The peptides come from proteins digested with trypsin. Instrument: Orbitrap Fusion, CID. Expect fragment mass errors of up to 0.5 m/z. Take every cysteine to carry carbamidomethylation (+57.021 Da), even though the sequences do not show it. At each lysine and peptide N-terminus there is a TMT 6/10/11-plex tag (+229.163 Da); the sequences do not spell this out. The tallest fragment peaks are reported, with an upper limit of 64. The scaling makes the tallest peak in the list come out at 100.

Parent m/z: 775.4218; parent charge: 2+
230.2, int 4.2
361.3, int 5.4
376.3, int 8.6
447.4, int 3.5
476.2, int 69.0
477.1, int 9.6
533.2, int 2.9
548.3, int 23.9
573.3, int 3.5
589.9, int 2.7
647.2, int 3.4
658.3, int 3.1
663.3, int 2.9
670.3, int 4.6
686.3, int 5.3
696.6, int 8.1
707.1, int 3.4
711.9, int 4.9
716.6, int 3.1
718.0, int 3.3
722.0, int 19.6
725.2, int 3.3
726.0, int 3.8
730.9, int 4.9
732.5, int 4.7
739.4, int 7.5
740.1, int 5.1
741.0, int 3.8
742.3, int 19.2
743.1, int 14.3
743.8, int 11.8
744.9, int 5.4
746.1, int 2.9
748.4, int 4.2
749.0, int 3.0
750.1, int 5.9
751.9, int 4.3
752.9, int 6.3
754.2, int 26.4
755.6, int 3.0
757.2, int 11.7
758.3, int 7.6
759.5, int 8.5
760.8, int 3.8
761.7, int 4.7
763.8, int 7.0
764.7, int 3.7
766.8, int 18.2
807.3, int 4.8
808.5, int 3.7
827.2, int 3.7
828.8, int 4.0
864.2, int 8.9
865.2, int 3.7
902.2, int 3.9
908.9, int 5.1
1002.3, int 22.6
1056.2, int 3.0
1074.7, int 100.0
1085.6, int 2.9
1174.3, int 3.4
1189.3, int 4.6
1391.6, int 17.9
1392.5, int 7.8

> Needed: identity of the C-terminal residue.
K, lysine.

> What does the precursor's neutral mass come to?
Evaluating 2 × (m/z − 1.00728) gives 1548.829 Da.

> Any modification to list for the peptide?
No reportable modification.

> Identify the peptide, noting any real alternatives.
{"MDPLGGSDTAK": "99%"}

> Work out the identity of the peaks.
mz,ion
376.3,y1
447.4,y2
548.3,y3
663.3,y4
807.3,y6
864.2,y7
1074.7,y9
361.3,b1
476.2,b2
573.3,b3
686.3,b4
1002.3,b8
732.5,y5-18
1085.6,b9-18
658.3,a4
477.1,b2 isotope
865.2,y7 isotope

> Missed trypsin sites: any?
There are none.